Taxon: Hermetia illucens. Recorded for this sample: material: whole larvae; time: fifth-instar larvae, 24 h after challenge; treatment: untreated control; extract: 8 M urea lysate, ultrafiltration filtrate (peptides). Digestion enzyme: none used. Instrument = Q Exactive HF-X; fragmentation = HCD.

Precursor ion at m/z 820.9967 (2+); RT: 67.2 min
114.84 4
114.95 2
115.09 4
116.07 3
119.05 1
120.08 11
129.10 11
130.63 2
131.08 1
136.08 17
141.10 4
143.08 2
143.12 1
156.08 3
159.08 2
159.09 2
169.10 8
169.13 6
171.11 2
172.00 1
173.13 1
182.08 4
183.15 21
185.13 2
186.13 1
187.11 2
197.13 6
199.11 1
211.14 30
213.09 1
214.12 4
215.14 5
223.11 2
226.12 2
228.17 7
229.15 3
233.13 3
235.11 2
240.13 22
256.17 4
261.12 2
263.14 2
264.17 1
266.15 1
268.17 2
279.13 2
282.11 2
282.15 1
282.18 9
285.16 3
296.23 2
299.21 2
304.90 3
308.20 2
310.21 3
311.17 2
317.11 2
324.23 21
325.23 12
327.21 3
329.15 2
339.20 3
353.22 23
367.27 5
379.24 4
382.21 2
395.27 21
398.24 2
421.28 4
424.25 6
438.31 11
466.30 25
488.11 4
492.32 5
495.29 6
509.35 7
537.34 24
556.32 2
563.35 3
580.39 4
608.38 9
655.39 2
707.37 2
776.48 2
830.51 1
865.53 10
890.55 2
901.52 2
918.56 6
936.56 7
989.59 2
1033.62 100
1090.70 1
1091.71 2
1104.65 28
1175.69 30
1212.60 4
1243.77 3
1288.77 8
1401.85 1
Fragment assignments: a2 at 115.09, y1 at 116.07, b2 at 143.08, internal VA-CO at 143.12, y2-H2O at 169.10, internal VA at 171.11, internal PL-CO at 183.15, internal LA at 185.13, y2 at 187.11, internal PL at 211.14, b3 at 240.13, internal LAA at 256.17, internal PAP at 266.15, internal APL at 282.18, internal PIV at 310.21, internal AAPA at 311.17, internal PLL at 324.23, a4 at 325.23, b4 at 353.22, internal PAPI at 379.24, internal APLL at 395.27, a5 at 438.31, b5 at 466.30, a6 at 509.35, b6 at 537.34, y6 at 556.32, internal PLLAAP at 563.35, a7 at 580.39, b7 at 608.38, y7 at 655.39, b9 at 776.48, y9 at 865.53, y10 at 936.56, y11 at 1033.62, y12 at 1104.65, y13 at 1175.69, y14 at 1288.77, y15 at 1401.85
Peptide matches:
1. AAPLLAAPAPIVAARAAP, confident
Modifications: none
Calculated monoisotopic mass: 1639.9774 Da
Intensity explained: 70%
Backbone bonds with an ion: 12 of 17
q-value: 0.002
Organism: Hermetia illucens
Order not shown by the fragments: P10-I11, A13-A16